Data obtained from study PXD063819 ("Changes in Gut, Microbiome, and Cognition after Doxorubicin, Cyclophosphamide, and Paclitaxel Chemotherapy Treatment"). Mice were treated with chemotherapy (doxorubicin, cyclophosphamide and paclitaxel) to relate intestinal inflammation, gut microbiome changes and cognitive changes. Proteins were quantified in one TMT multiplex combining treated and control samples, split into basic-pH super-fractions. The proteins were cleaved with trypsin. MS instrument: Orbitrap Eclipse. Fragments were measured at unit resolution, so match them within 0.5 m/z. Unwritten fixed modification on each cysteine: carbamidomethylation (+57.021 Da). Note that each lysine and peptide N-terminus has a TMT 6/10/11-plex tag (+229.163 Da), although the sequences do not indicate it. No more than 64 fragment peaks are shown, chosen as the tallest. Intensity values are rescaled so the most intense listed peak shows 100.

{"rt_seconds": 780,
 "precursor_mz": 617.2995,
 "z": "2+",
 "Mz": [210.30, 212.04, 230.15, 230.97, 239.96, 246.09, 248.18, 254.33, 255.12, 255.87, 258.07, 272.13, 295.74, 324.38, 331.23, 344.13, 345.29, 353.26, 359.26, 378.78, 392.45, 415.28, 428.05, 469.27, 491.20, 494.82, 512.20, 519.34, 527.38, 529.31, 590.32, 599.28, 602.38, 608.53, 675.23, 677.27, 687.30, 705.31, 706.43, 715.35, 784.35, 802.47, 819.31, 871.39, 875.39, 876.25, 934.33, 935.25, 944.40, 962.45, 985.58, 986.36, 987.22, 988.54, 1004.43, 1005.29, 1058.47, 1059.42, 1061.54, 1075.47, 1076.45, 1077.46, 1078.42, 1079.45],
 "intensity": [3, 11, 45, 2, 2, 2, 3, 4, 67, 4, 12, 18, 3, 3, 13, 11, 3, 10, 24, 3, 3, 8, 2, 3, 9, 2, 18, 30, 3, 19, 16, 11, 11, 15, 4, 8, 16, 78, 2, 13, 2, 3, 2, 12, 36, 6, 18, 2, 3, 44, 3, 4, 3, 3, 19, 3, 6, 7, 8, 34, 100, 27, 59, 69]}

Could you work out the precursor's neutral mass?
Multiplying (m/z − 1.00728) by 2 gives a neutral mass of 1232.584 Da.

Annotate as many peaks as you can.
272.13 -> y2 +PR | 529.31 -> y4 +PC | 715.35 -> y6 +VS | 875.39 -> y7 +C | 359.26 -> b1 +E | 519.34 -> b2 +C | 705.31 -> b4 +VS | 802.47 -> b5 +P | 962.45 -> b6 +C | 1059.42 -> b7 +P | 255.12 -> y2-NH3 | 415.28 -> y3-NH3 | 512.20 -> y4-NH3 | 599.28 -> y5-NH3 | 687.30 -> b4-H2O | 784.35 -> b5-H2O | 944.40 -> b6-H2O | 331.23 -> a1 | 491.20 -> a2 | 590.32 -> a3 | 608.53 -> parent-H2O++ | 706.43 -> b4 isotope | 876.25 -> y7 isotope

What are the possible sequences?
ECVSPCPR
Assignment confidence: confident, 99%